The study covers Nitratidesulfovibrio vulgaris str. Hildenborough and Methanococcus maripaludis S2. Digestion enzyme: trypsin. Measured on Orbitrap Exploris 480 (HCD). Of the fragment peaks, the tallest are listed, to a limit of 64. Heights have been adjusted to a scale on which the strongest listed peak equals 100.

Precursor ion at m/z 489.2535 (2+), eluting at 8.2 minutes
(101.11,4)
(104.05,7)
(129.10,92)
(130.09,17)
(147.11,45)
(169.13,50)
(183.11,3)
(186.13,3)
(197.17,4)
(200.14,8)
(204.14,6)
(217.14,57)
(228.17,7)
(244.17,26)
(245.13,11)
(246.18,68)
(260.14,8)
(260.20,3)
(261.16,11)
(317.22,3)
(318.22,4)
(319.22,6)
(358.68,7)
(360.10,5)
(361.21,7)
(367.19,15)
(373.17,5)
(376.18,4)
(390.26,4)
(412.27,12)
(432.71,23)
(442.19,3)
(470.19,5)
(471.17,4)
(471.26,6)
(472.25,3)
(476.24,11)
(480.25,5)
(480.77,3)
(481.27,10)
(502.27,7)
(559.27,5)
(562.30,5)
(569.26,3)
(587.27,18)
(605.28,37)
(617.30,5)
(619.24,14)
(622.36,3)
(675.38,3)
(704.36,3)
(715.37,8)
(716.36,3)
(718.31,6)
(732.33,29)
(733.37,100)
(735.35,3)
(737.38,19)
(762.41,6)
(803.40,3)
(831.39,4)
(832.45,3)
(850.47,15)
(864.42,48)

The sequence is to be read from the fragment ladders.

The precursor at m/z 489.2535, charge 2+, has a neutral mass of 976.492 Da.

y ladder from the C-terminus, baseline water + proton = 19.018:
y1 147.11: +128.09 = K
y2 246.18: +99.07 = V
y3 361.21: +115.03 = D
y4 476.24: +115.03 = D
y5 605.28: +129.04 = E
y6 733.37: +128.09 = K
y7 864.42: +131.05 = M
The gap from the last y ion to the whole peptide (MH+) is 113.08, which corresponds to L/I

b series | from N-terminus | start H+ (1.007):
b2 245.13: +244.12 = perhaps F + P, or L/I + M (order unknown)
b4 502.27: +257.14 = perhaps E + K, or R + T (order unknown)
b5 617.30: +115.03 = D
b6 732.33: +115.03 = D
b7 831.39: +99.06 = V
From the last b ion to the whole peptide (MH+, less water): 128.10 = K

Peptide: LMKEDDVK | calculated mass: 976.490 Da. The mass differences alone cannot distinguish L from I.

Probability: 0.99
What each peak is: y1 (147.11); y2 (246.18); y3 (361.21); y4 (476.24); y5 (605.28); y6 (733.37); y6 2+ (367.19); y7 (864.42); y7 2+ (432.71); b2 (245.13); b4 (502.27); b5 (617.30); b6 (732.33); b7 (831.39); y1-H2O (129.10); y1-NH3 (130.09); y2-H2O (228.17); y5-H2O (587.27); y6-H2O (715.37); y6-NH3 2+ (358.68); a2 (217.14); a7 (803.40); prec-H2O 2+ (480.25); int MK (260.14); int EDD (360.10); int KED (373.17); K immonium (101.11); M immonium (104.05)